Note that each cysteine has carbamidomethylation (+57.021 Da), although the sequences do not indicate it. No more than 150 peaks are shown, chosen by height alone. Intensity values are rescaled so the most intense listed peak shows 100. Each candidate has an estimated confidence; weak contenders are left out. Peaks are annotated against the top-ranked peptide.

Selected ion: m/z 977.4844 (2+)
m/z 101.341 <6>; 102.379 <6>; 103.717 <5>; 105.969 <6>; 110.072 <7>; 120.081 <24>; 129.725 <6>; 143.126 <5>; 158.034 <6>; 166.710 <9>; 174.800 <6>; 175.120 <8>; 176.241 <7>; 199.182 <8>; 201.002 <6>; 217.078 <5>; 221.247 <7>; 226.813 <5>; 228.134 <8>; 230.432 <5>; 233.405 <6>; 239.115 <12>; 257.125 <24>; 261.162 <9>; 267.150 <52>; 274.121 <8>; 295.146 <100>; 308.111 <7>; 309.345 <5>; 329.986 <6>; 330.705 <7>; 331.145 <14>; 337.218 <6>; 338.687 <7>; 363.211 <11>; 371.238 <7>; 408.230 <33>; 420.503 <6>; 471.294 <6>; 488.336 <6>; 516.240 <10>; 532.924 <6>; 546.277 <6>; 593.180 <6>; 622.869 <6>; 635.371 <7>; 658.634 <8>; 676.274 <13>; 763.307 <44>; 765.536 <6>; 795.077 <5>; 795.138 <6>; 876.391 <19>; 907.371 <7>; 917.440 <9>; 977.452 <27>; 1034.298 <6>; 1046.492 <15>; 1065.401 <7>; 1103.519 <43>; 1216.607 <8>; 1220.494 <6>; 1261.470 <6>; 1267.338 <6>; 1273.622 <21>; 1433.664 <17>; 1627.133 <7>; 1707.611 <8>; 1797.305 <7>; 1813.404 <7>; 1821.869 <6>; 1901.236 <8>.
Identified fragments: 257.125 y2, 516.240 y5, 676.274 y6, 763.307 y7, 876.391 y8, 1046.492 y10, 1103.519 y11, 1216.607 y12, 1273.622 y13, 1433.664 y14, 295.146 b2, 408.230 b3, 239.115 y2-H2O, 267.150 a2, 228.134 int. GLG, 261.162 int. FI, 274.121 int. LC, 331.145 int. LCG, 110.072 immonium H, 120.081 immonium F
Peptide: FFILCGLGGIISCGTTHT
Confidence: 0.99
PTMs: only the fixed ones
Molecular formula: C87H136N22O25S2
Explained intensity: 57%
Bond coverage: 12 of 17
Protein match: Solute carrier family 25 member 3 (SLC25A3, Q00325)
Organism: Homo sapiens

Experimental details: Material from Homo sapiens was analysed. The sample: clinical group: histologically normal; time: adult; material: heart; extract: basic reversed-phase peptide fractionation; method: basic reversed-phase fractionation, LTQ Orbitrap Velos; fraction: 15. The fragments were produced by HCD.